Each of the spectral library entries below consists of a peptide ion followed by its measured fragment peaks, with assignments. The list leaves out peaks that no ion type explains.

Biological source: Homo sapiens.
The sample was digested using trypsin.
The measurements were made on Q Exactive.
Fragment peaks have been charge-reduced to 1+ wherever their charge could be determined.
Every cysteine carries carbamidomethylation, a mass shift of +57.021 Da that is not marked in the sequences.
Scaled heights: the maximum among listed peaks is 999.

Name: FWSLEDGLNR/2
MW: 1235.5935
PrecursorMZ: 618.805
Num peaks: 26
102.056 23 immonium E
112.088 22 immonium R-NH3
120.081 670 immonium F
158.093 23 y1-NH3
159.092 205 immonium W
173.129 74 SL-CO internal
175.119 176 y1
201.124 51 SL internal
243.134 22 LE internal
272.137 50 y2-NH3
274.119 23 WS internal
289.162 23 y2
306.161 383 a2
334.156 184 b2
403.179 33 b3-H2O
421.189 31 b3
442.240 23 y4-NH3
459.269 435 y4
574.297 176 y5
685.328 23 y6-H2O
703.340 197 y6
816.423 229 y7
885.441 26 y8-H2O
886.436 41 y8-NH3
903.456 999 y8
1089.534 98 y9
Est. probability: 0.99

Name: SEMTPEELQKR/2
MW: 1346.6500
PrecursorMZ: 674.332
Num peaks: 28
102.056 11 immonium E
104.053 84 immonium M
175.119 69 y1
189.087 131 a2
199.108 18 TP internal
205.101 41 MT-CO internal
215.085 13 MT-H2O internal
217.082 295 b2
227.103 26 PE internal
233.096 68 MT internal
242.150 23 LQ internal
303.216 11 y2
330.112 12 b3-H2O
348.123 66 b3
356.146 20 PEE internal
431.162 15 b4-H2O
431.272 19 y3
449.172 44 b4
544.359 65 y4
557.290 15 y9-H2O(2+)
725.390 12 PEELQK internal
802.443 68 y6
882.469 34 y7-NH3
899.497 999 y7
982.534 18 y8-H2O
1000.545 190 y8
1113.576 16 y9-H2O
1131.586 96 y9
Est. probability: 0.99